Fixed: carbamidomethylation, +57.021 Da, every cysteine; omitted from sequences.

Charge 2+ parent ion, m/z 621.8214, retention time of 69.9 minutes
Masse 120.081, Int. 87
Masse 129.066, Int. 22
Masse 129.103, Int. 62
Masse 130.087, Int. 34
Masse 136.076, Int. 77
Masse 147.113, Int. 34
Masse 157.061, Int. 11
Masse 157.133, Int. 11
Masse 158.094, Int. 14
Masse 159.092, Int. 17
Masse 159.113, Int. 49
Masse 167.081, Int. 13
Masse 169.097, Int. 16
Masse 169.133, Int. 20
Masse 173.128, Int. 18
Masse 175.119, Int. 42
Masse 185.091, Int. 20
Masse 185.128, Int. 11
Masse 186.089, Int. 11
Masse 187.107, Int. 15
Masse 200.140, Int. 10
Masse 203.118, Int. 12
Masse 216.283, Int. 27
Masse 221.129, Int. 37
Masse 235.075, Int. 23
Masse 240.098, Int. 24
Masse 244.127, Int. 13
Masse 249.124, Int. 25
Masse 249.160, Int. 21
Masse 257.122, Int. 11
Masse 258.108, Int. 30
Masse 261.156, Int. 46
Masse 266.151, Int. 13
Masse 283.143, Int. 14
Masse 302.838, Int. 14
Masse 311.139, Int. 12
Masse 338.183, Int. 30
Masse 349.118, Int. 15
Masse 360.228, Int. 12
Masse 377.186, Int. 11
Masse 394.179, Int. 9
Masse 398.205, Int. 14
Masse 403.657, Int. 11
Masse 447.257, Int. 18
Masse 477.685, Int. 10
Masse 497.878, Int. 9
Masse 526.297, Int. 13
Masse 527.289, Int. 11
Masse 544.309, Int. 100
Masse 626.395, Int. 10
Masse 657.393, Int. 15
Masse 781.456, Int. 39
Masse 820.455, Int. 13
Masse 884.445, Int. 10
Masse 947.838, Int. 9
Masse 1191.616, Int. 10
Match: SSTFYIPSVNK
ID confidence: 0.99
Calculated monoisotopic mass: 1241.6292 Da; Mass error: -0.8 ppm; Cleavages seen: 7 of 10; Protein match: Probable alcohol dehydrogenase (PMI0657, B4ESZ6); Protein positions: 3-13; Neutral mass: 1241.628 Da
What each peak is: 120.081 is F immonium; 129.103 is y1-H2O+; 130.087 is y1-NH3+; 136.076 is Y immonium; 147.113 is y1+; 157.061 is b2-H2O+; 159.113 is internal SV-CO; 167.081 is internal PS-H2O; 169.097 is internal SV-H2O; 185.091 is internal PS; 187.107 is internal SV; 221.129 is internal TF-CO; 244.127 is y2-NH3+; 249.124 is internal TF; 258.108 is b3-H2O+; 261.156 is y2+; 283.143 is internal FY-CO; 311.139 is internal FY; 360.228 is y3+; 398.205 is internal PSVN; 447.257 is y4+; 526.297 is y5-H2O+; 544.309 is y5+; 657.393 is y6+; 820.455 is y7+

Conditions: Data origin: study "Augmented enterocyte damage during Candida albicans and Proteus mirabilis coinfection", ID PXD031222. The study covers Candida albicans and Proteus mirabilis HI4320. The sample: strain: HI4320; medium: KBM cell culture medium; treatment: none (unconditioned medium); time: 5 h. The peptides result from digestion with trypsin. Instrument of acquisition: Q Exactive HF.